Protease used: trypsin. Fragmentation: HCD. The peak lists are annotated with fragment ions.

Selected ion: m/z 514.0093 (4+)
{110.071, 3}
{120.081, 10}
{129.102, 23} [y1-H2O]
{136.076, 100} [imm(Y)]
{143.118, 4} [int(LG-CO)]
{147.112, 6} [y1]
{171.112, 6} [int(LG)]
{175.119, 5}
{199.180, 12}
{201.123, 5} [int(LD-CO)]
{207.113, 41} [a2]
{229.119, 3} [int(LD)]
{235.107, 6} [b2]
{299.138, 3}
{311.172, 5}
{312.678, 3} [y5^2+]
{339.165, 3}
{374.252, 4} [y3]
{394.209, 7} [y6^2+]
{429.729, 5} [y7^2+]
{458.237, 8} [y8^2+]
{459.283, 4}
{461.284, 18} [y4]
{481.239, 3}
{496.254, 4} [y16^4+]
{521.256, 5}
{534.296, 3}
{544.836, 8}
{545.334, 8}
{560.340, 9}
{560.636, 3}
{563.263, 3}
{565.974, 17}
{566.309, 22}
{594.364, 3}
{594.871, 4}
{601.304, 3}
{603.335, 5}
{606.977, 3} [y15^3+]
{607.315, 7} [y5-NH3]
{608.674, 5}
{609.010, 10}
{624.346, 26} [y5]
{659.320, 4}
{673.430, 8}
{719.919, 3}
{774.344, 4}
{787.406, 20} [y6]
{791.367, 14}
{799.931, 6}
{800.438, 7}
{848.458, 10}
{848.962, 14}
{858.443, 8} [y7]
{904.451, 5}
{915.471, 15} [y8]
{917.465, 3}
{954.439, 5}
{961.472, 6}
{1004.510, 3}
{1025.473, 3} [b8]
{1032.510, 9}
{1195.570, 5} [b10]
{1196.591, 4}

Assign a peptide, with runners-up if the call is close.
AYQDRYLDLGAYYSARK
Confidence: 99%